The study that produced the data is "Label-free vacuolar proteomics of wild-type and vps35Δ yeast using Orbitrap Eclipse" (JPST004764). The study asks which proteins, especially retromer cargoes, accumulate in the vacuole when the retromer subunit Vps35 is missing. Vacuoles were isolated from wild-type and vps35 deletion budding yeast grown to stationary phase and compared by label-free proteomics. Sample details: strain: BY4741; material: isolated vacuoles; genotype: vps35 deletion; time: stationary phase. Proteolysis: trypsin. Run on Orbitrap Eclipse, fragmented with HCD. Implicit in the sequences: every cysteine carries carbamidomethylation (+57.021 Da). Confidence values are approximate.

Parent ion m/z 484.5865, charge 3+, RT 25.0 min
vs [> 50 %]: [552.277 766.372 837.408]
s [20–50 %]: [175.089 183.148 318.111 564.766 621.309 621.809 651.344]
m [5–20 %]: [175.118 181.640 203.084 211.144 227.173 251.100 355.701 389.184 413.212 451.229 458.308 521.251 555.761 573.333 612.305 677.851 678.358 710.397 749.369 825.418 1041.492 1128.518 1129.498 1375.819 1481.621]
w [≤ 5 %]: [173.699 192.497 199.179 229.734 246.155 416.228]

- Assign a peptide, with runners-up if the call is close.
  PILSSEDHDVIAR
Probability: 0.99

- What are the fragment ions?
  * 175.12 = y1
* 183.15 = a2
* 211.14 = b2
* 246.16 = y2
* 355.70 = y6^2
* 413.21 = y7^2
* 458.31 = y4
* 521.25 = y9^2
* 555.76 = y10-H2O^2
* 564.77 = y10^2
* 573.33 = y5
* 612.31 = y11-H2O^2
* 621.31 = y11^2
* 621.81 = y11^2 isotope
* 677.85 = y12^2
* 678.36 = y12^2 isotope
* 710.40 = y6
* 825.42 = y7
* 1041.49 = y9
* 1128.52 = y10